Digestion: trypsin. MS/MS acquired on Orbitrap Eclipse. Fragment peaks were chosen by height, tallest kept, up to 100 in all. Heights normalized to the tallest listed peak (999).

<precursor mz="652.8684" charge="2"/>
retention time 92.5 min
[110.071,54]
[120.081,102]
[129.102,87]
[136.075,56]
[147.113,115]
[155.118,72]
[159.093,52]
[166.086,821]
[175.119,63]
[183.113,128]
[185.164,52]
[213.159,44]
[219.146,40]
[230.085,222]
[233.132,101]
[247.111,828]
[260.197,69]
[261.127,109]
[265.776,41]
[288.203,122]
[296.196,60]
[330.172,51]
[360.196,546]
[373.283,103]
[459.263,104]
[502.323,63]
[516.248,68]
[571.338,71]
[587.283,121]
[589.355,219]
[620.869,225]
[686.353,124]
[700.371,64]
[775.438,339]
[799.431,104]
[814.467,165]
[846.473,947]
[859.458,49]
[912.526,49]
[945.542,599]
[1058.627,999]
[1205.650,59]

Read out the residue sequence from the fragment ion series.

The precursor m/z of 652.8684 at charge 2+ translates to a neutral mass of 1303.722 Da.

y series, read from the C-terminus, beginning at water plus a proton (19.018):
y1 147.113: +128.095 = K
y2 260.197: +113.084 = L/I
y3 373.283: +113.086 = L/I
y4 502.323: +129.040 = E
y5 589.355: +87.032 = S
y6 775.438: +186.083 = W
y7 846.473: +71.035 = A
y8 945.542: +99.069 = V
y9 1058.627: +113.085 = L/I
y10 1205.650: +147.023 = M(+15.99)
From the last y ion to the intact peptide (MH+): 99.08 = V

b ladder, starting at 1.007 for a proton, read from the N-terminus:
b2 247.111: +246.104 = maybe M(+15.99) + V; order not shown
b3 360.196: +113.085 = L/I
b4 459.263: +99.067 = V

The spectrum matches VM(+15.99)LVAWSELIK, whose calculated mass is 1303.721 Da. The steps do not tell L from I, so the letters chosen there are not shown by the ladders.

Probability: 99%
Peak labels: 129.10 = y1-H2O, 147.11 = y1, 159.09 = immonium W, 183.11 = b2-CH4SO, 185.16 = int LV-CO, 213.16 = int LV, 233.13 = int M(+15.99)L-CO, 247.11 = b2, 260.20 = y2, 261.13 = int M(+15.99)L, 296.20 = b3-CH4SO, 360.20 = b3, 373.28 = y3, 459.26 = b4, 502.32 = y4, 516.25 = int WSEL, 589.36 = y5, 620.87 = precursor-CH4SO++, 775.44 = y6, 846.47 = y7, 945.54 = y8, 1058.63 = y9, 1205.65 = y10